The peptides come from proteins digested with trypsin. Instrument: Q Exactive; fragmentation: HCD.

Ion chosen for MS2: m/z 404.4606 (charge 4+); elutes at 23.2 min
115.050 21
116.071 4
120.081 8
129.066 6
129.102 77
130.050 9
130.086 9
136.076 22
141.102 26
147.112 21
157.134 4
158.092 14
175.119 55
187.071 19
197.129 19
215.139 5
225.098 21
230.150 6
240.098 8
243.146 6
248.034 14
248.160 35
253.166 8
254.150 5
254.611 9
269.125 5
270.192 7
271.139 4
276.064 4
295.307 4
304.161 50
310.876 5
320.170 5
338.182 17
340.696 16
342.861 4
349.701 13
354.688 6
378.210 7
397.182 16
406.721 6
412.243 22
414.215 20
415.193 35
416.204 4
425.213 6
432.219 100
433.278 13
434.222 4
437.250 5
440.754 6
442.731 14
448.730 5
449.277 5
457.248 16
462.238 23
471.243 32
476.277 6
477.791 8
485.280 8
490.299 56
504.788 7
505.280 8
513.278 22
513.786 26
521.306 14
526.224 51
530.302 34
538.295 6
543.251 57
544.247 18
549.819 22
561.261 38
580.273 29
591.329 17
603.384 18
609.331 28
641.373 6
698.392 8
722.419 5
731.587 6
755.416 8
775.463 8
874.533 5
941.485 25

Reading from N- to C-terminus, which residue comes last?
R, that is, arginine.

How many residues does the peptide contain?
12 residues long.

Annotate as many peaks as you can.
175.119 is y1 +R; 304.161 is y2 +E; 432.219 is y3 +Q; 561.261 is y4 +E; 270.192 is b2 +IR; 513.278 is b4 +NE; 755.416 is b5 +K[GG]; 378.210 is b5^2+; 406.721 is b6^2+ +G; 941.485 is b7 +E; 471.243 is b7^2+; 158.092 is y1-17; 415.193 is y3-17; 543.251 is y4-18; 253.166 is b2-17; 462.238 is b7-18^2+; 485.280 is a4

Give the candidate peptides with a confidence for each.
IRNEK[GG]GEIEQER (confidence 0.99)

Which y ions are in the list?
y1, y2, y3 and y4.

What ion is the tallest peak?
Peak m/z 432.219 -> y3: the last 3 residues (QER), charge 1+.